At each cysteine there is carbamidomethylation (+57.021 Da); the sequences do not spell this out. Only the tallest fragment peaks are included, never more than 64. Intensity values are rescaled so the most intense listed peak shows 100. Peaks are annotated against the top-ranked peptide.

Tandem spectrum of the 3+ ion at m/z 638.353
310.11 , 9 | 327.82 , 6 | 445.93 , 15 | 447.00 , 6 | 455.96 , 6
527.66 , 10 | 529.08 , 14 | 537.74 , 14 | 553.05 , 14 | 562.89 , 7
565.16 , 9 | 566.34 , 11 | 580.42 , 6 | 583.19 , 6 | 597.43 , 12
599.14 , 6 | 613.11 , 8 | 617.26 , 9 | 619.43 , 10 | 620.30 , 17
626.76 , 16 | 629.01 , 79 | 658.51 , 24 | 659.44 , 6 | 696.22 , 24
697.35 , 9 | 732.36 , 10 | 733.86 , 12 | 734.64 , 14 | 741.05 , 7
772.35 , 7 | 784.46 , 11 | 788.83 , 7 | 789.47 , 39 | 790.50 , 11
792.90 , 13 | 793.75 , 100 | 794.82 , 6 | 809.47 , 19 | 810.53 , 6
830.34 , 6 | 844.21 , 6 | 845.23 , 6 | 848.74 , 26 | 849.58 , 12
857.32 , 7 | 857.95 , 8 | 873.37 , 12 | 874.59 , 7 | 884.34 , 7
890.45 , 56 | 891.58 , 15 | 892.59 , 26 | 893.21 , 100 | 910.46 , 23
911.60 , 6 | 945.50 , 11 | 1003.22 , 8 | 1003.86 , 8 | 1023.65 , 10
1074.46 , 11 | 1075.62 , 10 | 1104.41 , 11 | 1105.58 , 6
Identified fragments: 732.36 -> y7; 789.47 -> y8; 890.45 -> y9; 445.93 -> y9++; 1104.41 -> y11; 553.05 -> y11++; 793.75 -> y16++; 857.32 -> y17++; 893.21 -> y18++; 597.43 -> b6; 696.22 -> b7; 809.47 -> b8; 910.46 -> b9; 455.96 -> b9++; 1023.65 -> b10; 562.89 -> b11++; 741.05 -> b15++; 772.35 -> y8-NH3; 310.11 -> b3-H2O or y6++; 697.35 -> b7 13C; 790.50 -> y8 13C; 810.53 -> b8 13C; 891.58 -> y9 13C; 911.60 -> b9 13C; 1105.58 -> y11 13C
Interpretation: KAQPGDVITITGNNAASKK 99%
Modified residues: none | Share of listed intensity explained: 52% | Protein's organism: Acetobacterium wieringae | Precursor neutral mass: 1912.037 Da

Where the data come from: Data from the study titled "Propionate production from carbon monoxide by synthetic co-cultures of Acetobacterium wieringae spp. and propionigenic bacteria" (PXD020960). Species in the dataset: Acetobacterium wieringae and Anaerotignum neopropionicum DSM 3847. Experimental condition: strain: Acetobacterium wieringae strain JM + Anaerotignum neopropionicum DSM 3847; material: cell pellet; treatment: carbon monoxide with 20 mM acetate; medium: basal medium with 1 mM formate, 0.1 g/L yeast extract, 20 mM acetate, CO/N2/CO2 (50:30:20) headspace; time: day 15; extract: SDS lysate, in-gel trypsin digest; fraction: gel slice 1. Peptides were generated by digestion with trypsin. Measured on LTQ Orbitrap (CID). Low-resolution MS/MS; allow 0.5 m/z on fragment masses.